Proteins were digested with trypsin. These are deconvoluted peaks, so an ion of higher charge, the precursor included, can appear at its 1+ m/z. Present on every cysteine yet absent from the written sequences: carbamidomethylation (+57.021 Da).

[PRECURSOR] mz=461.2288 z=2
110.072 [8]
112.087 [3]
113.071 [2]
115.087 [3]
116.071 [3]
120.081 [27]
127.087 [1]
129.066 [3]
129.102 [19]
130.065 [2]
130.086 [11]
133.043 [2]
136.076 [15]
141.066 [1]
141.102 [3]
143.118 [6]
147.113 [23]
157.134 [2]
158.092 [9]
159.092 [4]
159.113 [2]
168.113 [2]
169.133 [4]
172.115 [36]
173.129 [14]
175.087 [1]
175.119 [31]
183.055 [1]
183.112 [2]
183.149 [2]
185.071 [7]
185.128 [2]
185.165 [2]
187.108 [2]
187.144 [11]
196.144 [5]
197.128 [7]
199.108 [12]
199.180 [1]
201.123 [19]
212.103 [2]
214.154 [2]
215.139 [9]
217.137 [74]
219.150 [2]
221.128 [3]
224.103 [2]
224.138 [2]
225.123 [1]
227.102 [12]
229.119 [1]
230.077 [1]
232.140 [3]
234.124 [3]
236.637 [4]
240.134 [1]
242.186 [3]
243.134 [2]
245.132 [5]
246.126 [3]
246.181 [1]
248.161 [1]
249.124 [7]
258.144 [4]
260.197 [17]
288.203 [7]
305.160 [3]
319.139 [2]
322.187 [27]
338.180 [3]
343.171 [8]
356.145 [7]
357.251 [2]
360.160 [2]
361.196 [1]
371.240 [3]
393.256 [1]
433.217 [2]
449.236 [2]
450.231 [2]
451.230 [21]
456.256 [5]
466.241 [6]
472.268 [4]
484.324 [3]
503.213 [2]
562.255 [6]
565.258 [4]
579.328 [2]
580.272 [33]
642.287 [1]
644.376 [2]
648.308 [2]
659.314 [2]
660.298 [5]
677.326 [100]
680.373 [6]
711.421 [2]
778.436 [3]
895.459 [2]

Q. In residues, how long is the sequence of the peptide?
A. Length: 7 residues.

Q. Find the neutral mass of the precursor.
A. In daltons, 920.443, from (m/z − 1.00728) × 2.

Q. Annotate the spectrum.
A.
- 175.119: y1
- 322.187: y2
- 451.230: y3
- 580.272: y4
- 677.326: y5
- 245.132: b2
- 158.092: y1-NH3
- 305.160: y2-NH3
- 433.217: y3-H2O
- 659.314: y5-H2O
- 660.298: y5-NH3
- 217.137: a2
- 199.108: internal PE-CO
- 227.102: internal PE
- 356.145: internal PEE
- 503.213: internal PEEF
- 112.087: imm R-NH3
- 120.081: imm F

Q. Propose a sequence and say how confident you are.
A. MIPEEFR, probability 98%

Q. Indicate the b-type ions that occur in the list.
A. b2.

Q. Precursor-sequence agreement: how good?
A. By calculation the m/z is 461.2286, which means an error of +0.5 ppm.

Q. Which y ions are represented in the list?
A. y1, y2, y3, y4 and y5.

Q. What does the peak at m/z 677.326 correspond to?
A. At m/z 677.326 the ion is y5, which denotes the last 5 residues (PEEFR), charge 1+.